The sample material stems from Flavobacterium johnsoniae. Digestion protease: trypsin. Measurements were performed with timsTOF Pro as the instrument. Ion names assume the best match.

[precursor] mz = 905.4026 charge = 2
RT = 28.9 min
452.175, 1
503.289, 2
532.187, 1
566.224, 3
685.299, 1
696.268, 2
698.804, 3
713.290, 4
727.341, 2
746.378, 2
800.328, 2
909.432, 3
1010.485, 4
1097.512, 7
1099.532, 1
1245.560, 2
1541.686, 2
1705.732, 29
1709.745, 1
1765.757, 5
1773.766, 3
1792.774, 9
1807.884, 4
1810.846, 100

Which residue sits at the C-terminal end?
Lysine, i.e. K.

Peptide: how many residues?
Peptide length = 15 residues.

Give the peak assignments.
m/z 503.289: y4
m/z 746.378: y6 +EN
m/z 909.432: y7 +Y
m/z 1010.485: y8 +T
m/z 1097.512: y9 +S
m/z 452.175: b4
m/z 566.224: b5 +N
m/z 713.290: b6 +F
m/z 800.328: b7 +S
m/z 1541.686: y13-H2O
m/z 696.268: b6-NH3
m/z 685.299: a6

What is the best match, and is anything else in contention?
YSNSNFSTYENEINK
Match confidence: confident